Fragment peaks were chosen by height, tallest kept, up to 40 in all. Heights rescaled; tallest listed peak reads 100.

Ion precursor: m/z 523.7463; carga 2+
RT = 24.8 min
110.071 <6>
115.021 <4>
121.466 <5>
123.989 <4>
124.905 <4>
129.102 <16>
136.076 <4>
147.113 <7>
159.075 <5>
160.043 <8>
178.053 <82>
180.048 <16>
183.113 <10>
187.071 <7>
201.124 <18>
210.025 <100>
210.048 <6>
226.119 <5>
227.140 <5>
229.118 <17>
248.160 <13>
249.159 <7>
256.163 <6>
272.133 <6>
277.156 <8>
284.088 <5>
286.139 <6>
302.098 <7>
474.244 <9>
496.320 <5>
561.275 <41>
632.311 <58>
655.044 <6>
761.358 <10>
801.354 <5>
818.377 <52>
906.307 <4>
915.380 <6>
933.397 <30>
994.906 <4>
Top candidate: LDGEASANNR
Probability: 0.85
Alternative assignments: IDGEASANNR [0.15]
Leucine and isoleucine cannot be told apart here.
Monoisotopic mass: 1045.4789 Da
Precursor error: -0.8 ppm
Backbone bonds with an ion: 6 of 9
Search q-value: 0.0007
Precursor neutral mass: 1045.478 Da
Residues whose order the peaks leave open: A7-R10
Fragment annotation, assuming the first:
110.071 <6> n/a
115.021 <4> n/a
121.466 <5> n/a
123.989 <4> n/a
124.905 <4> n/a
129.102 <16> n/a
136.076 <4> n/a
147.113 <7> n/a
159.075 <5> internal-AS
160.043 <8> n/a
178.053 <82> n/a
180.048 <16> n/a
183.113 <10> n/a
187.071 <7> internal-GE
201.124 <18> a2
210.025 <100> n/a
210.048 <6> n/a
226.119 <5> n/a
227.140 <5> n/a
229.118 <17> b2
248.160 <13> n/a
249.159 <7> n/a
256.163 <6> n/a
272.133 <6> y2-NH3
277.156 <8> n/a
284.088 <5> internal-DGE-H2O
286.139 <6> b3
302.098 <7> internal-DGE
474.244 <9> y4
496.320 <5> n/a
561.275 <41> y5
632.311 <58> y6
655.044 <6> n/a
761.358 <10> y7
801.354 <5> y8-NH3
818.377 <52> y8
906.307 <4> n/a
915.380 <6> y9-H2O
933.397 <30> y9
994.906 <4> n/a

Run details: Protease: trypsin. Fragmentation by HCD; spectra measured on Q Exactive.